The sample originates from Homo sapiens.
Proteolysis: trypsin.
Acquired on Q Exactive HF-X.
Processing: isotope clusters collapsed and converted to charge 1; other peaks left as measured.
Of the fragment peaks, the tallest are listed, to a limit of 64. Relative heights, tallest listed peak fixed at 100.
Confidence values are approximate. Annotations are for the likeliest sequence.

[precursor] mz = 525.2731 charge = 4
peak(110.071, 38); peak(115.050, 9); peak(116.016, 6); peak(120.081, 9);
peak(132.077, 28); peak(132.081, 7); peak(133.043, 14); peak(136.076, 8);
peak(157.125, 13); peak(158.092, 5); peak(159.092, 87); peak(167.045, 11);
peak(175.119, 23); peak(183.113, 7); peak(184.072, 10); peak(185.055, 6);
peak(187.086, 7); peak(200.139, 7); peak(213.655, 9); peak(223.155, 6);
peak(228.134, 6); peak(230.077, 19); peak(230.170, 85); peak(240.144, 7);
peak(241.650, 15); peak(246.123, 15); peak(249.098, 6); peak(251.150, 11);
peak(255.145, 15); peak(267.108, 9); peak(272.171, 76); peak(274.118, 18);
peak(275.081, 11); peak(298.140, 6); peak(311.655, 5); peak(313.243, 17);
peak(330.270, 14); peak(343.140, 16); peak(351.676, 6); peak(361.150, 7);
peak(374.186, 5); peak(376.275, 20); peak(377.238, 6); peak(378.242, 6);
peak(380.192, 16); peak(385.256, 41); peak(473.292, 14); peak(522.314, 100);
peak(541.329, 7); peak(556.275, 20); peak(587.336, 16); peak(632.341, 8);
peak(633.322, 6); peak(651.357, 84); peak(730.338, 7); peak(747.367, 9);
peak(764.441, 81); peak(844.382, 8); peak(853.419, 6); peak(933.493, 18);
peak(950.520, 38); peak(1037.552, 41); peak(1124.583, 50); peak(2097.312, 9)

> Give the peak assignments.
y1: 175.119
y2: 272.171
y3: 385.256
y4: 522.314
y5: 651.357
y6: 764.441
y7: 950.520
y8: 1037.552
y9: 1124.583
b2: 275.081
b3: 632.341
b4: 747.367
b4++: 374.186
y1-NH3: 158.092
y2-NH3: 255.145
y7-NH3: 933.493
b4-NH3: 730.338
b5-NH3: 844.382
internal NL-CO: 200.139
internal HL-CO: 223.155
internal NL: 228.134
internal DN: 230.077
internal SW-CO: 246.123
internal EH-H2O: 249.098
internal HL: 251.150
internal EH: 267.108
internal SW: 274.118
internal SSW-H2O: 343.140
internal SSW: 361.150
internal LEH: 380.192
internal K(+229.16)D: 473.292
internal K(+229.16)DN: 587.336
internal C(+57.02)K(+229.16)D: 633.322
immonium H: 110.071
immonium C(cam): 133.043
immonium W: 159.092
whole tag: 230.170

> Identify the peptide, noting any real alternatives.
NC(+57.02)K(+229.16)DNLSSWLEHLPR
Posterior probability: 99%

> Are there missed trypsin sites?
1 skipped, after K3.

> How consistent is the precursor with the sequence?
We calculate m/z 525.2730, so the error is +0.2 ppm.